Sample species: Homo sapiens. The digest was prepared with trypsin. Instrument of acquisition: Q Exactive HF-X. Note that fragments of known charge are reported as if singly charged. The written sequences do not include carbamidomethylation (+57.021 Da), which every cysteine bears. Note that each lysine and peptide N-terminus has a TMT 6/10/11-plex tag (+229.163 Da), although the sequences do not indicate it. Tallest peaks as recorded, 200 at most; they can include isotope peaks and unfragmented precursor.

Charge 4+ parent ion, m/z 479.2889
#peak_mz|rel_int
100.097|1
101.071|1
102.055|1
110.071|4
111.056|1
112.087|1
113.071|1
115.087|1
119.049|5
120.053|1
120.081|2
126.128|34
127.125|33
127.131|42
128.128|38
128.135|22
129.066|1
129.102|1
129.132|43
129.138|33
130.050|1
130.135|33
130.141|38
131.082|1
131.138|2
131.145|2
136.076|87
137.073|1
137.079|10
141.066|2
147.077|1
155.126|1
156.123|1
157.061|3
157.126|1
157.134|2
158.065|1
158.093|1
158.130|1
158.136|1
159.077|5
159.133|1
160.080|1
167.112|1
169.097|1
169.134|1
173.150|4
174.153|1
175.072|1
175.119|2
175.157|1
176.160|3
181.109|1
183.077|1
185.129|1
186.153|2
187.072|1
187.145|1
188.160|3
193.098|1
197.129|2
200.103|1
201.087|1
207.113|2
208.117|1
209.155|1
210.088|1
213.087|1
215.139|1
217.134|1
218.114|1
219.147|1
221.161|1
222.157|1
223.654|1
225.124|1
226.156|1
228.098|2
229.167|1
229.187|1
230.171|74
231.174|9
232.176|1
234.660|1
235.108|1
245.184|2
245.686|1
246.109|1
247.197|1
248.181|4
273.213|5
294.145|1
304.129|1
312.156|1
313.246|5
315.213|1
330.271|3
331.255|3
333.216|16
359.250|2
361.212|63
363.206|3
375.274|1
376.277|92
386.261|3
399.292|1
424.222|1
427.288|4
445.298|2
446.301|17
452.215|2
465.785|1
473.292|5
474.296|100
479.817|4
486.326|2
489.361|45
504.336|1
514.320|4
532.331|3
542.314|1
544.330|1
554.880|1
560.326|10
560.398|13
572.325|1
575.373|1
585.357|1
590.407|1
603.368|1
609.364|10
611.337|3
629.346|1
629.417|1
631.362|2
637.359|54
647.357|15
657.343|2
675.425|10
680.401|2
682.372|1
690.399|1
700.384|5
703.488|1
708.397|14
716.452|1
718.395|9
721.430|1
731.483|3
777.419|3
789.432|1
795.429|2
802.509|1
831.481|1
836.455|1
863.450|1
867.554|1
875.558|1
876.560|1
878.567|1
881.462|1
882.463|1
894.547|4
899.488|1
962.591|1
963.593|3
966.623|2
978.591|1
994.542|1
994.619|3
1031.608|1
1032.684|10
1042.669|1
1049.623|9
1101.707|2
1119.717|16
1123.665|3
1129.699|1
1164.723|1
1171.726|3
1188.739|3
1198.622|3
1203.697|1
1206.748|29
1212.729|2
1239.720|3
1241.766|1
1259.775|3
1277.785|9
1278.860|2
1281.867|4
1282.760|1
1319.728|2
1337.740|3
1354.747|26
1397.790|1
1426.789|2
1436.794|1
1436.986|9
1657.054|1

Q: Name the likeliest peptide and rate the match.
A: MIYASSKDAIK
Probability: 0.99

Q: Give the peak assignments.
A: 474.296 [b2] | 376.277 [y1] | 136.076 [immonium Y] | 230.171 [cleaved tag] | 361.212 [b1] | 637.359 [b3] | 489.361 [y2] | 129.132 [reporter ion] | 127.131 [reporter ion] | 128.128 [reporter ion] | 130.141 [reporter ion] | 126.128 [reporter ion] | 130.135 [reporter ion] | 127.125 [reporter ion] | 129.138 [reporter ion] | 1206.748 [y7] | 1354.747 [b8] | 128.135 [reporter ion] | 446.301 [a2] | 1119.717 [y6] | 333.216 [a1] | 647.357 [internal SSKD] | 708.397 [b4] | 560.398 [y3] | 1032.684 [y5] | 560.326 [internal SKD] | 609.364 [a3] | 137.079 [immonium Y 13C] | 675.425 [y4] | 1277.785 [y8] | 231.174 [cleaved tag 13C] | 473.292 [internal KD] | 159.077 [internal AS] | 514.320 [internal SSK-H2O] | 427.288 [internal SK-H2O] | 1188.739 [y7-H2O] | 532.331 [internal SSK] | 1259.775 [y8-H2O] | 157.061 [internal SS-H2O] | 777.419 [b5-H2O] | 1239.720 [b7] | 228.098 [internal ASS-H2O] | 245.184 [y2 2+] | 359.250 [y1-NH3] | 445.298 [internal SK] | 131.138 [reporter ion] | 680.401 [a4] | 631.362 [internal SKDA] | 157.134 [internal AI-CO] | 795.429 [b5] | 207.113 [internal YA-CO] | 1101.707 [y6-H2O] | 141.066 [internal AS-H2O] | 131.145 [reporter ion] | 187.072 [internal DA] | 147.077 [internal SS-CO] | 544.330 [internal KDA] | 542.314 [internal SKD-H2O] | 882.463 [b6] | 131.082 [internal AS-CO] | 246.109 [internal ASS] | 603.368 [internal ASSK] | 175.072 [internal SS] | 235.108 [internal YA] | 232.176 [cleaved tag 13C2] | 158.065 [internal SS-H2O 13C] | 208.117 [internal YA-CO 13C] | 160.080 [internal AS 13C] | 185.129 [internal AI] | 245.686 [y2 2+ 13C]

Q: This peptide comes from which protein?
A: Cofilin-1 (CFL1, P23528), residues 115 to 125; the same sequence is also encoded elsewhere (other genes: 2).

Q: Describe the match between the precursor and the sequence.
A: From the calculated m/z, 479.2889, an error of 0.0 ppm follows.

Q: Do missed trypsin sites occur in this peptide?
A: 1 missed: after K7.

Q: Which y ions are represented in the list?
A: y1, y2, y3, y4, y5, y6, y7 and y8.